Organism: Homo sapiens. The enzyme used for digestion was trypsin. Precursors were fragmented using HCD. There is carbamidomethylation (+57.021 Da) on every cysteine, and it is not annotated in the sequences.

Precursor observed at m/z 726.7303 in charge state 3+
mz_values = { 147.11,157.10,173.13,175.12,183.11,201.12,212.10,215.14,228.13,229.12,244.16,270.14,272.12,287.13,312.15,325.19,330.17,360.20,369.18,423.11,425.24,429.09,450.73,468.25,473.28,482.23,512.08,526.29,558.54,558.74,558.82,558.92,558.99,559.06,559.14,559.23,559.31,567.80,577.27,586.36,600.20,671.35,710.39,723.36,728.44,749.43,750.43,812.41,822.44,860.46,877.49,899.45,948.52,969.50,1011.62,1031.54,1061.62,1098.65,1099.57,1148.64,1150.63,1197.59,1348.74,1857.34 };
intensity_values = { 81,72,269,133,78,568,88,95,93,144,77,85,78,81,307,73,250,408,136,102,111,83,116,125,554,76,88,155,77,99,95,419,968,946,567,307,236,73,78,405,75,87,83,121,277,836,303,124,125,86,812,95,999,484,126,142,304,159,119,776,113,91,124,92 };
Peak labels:
175.12 → y1
360.20 → y3
473.28 → y4
586.36 → y5
749.43 → y6
877.49 → y7
948.52 → y8
1061.62 → y9
1148.64 → y10
1348.74 → y12
229.12 → b2
330.17 → b3
860.46 → y7-NH3
312.15 → b3-H2O
425.24 → b4-H2O
526.29 → b5-H2O
812.41 → b9-H2O
899.45 → b10-H2O
1099.57 → b12-H2O
201.12 → a2
215.14 → int TI
228.13 → int IN
287.13 → int GSAA
Peptide candidates:
1. Q[+0.9840]VTITGSAASISLAQYLINAR - 0.99
Mods: deamidation on Q1 | Calculated mass: 2177.1692 Da | Precursor error: -0.1 ppm | Matched intensity: 49% | Protein's organism: Homo sapiens | Stretches of unproven order: Q1-V2, I4-A9, S10-I11, N19-A20